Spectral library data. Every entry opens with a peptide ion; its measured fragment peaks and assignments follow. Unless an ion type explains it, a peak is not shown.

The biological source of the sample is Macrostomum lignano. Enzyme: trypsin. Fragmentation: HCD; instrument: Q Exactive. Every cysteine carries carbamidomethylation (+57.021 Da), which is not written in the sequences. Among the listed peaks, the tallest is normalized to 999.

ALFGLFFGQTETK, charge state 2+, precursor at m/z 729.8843
120.081[999] "Imm-F"
129.102[138] "y1-H2O"
157.134[494] "a2"
185.129[342] "b2"
205.097[179] "int. FG"
248.160[116] "y2"
318.181[202] "int. LFG"
389.218[228] "b4"
478.250[217] "y4"
663.329[287] "y6"
810.398[382] "y7"
957.467[376] "y8"
1127.570[204] "y10"
1274.635[99] "y11"
Estimated confidence: 99%

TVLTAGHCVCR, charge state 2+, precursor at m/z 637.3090
110.072[146] "Imm-H"
158.093[25] "y1-NH3"
173.128[999] "a2"
175.119[153] "y1"
201.123[785] "b2"
296.196[25] "b3-H2O"
314.207[89] "b3"
335.150[63] "y2"
366.157[94] "y5^2"
394.667[119] "y6^2"
397.245[45] "b4-H2O"
430.187[142] "y7^2"
434.218[77] "y3"
471.704[42] "y8-H2O^2"
480.710[253] "y8^2"
528.247[46] "y9-H2O^2"
537.252[169] "y9^2"
594.248[157] "y4"
731.307[114] "y5"
788.328[352] "y6"
859.365[315] "y7"
960.413[431] "y8"
1055.488[28] "y9-H2O"
1073.497[297] "y9"
Estimated confidence: 99%

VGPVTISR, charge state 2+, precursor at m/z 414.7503
112.087[44] "Imm-R-NH3"
127.087[96] "int. GP-CO"
129.102[126] "a2"
139.087[275] "b2-H2O"
155.081[163] "int. GP"
157.097[90] "b2"
158.092[98] "y1-NH3"
169.133[320] "int. PV-CO"
175.119[203] "y1"
187.144[86] "int. TI-CO"
197.128[121] "int. PV"
201.123[24] "int. VT"
215.139[46] "int. TI"
226.155[42] "a3"
244.140[29] "y2-H2O"
245.124[113] "y2-NH3"
254.150[50] "b3"
262.151[999] "y2"
298.175[20] "int. PVT"
327.700[46] "y6-H2O^2"
335.207[17] "b4-H2O"
336.705[159] "y6^2"
358.208[14] "y3-NH3"
365.216[17] "y7^2"
375.235[78] "y3"
458.273[13] "y4-H2O"
476.282[513] "y4"
557.339[17] "y5-H2O"
575.351[199] "y5"
672.402[89] "y6"
729.424[186] "y7"
Estimated confidence: 99%

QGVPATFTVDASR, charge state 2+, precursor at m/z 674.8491
101.072[50] "a1"
120.081[153] "Imm-F"
141.102[100] "int. PA-CO"
158.093[76] "a2"
168.077[253] "b2-H2O"
169.061[72] "b2-NH3"
169.097[141] "int. PA"
173.093[26] "int. AT"
173.129[40] "int. TV-CO"
175.119[133] "y1"
186.087[433] "b2"
201.124[40] "int. TV"
252.134[48] "int. PAT-H2O"
257.161[47] "a3"
262.152[26] "y2"
267.145[155] "b3-H2O"
268.129[366] "b3-NH3"
270.145[83] "int. PAT"
285.156[581] "b3"
333.188[242] "y3"
365.182[36] "b4-NH3"
448.215[50] "y4"
523.768[65] "y10-H2O^2"
532.773[52] "y10^2"
547.285[45] "y5"
648.332[130] "y6"
665.841[50] "parent-H2O^2"
795.401[133] "y7"
896.448[213] "y8"
949.476[20] "y9-H2O"
967.486[96] "y9"
1046.529[47] "y10-H2O"
1047.519[24] "y10-NH3"
1064.539[999] "y10"
1163.608[22] "y11"
Estimated confidence: 99%

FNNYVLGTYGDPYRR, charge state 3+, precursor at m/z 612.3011
112.087[37] "Imm-R-NH3"
120.081[999] "Imm-F"
136.076[238] "Imm-Y"
158.092[34] "y1-NH3"
175.119[303] "y1"
245.092[65] "b2-NH3"
262.118[147] "b2"
296.171[282] "y4^2"
359.135[29] "b3-NH3"
376.161[45] "b3"
377.181[39] "int. NYV"
542.761[57] "y9^2"
574.308[39] "y4-NH3"
591.336[203] "y4"
599.304[125] "y10^2"
648.838[125] "y11^2"
730.369[54] "y12^2"
787.392[54] "y13^2"
844.417[60] "y14^2"
Estimated confidence: 99%